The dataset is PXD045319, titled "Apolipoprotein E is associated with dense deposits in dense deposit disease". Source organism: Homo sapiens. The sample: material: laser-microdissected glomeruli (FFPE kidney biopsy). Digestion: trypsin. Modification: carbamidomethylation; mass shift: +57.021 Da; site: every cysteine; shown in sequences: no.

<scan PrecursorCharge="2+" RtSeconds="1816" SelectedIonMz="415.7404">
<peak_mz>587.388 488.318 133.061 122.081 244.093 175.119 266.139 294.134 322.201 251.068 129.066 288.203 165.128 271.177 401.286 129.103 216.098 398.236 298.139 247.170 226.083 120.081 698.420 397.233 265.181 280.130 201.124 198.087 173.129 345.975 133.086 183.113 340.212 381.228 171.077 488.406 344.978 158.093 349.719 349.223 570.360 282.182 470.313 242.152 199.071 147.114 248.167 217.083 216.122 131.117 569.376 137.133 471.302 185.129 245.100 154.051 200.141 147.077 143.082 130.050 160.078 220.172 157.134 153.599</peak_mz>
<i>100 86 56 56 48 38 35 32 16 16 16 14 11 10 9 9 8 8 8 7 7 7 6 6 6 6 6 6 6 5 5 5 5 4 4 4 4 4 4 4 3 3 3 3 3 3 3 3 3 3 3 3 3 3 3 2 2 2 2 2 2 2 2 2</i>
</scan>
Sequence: DQVSILR
Confidence: 0.95
Modified residues: none
Calculated monoisotopic mass: 829.4658 Da
Precursor error: +0.6 ppm
Bonds covered: 5 of 6
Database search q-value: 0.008
Precursor neutral mass: 829.466 Da
Residues the ladder does not order: D1-Q2
Fragment ions: 175.119: y1 +R, 288.203: y2 +L, 401.286: y3 +I, 488.318: y4 +S, 587.388: y5 +V, 244.093: b2 +DQ, 158.093: y1-NH3, 271.177: y2-NH3, 470.313: y4-H2O, 569.376: y5-H2O, 570.360: y5-NH3, 698.420: y6-NH3, 349.223: y6-H2O^2+, 226.083: b2-H2O, 216.098: a2, 173.129: int SI-CO, 183.113: int SI-H2O, 201.124: int SI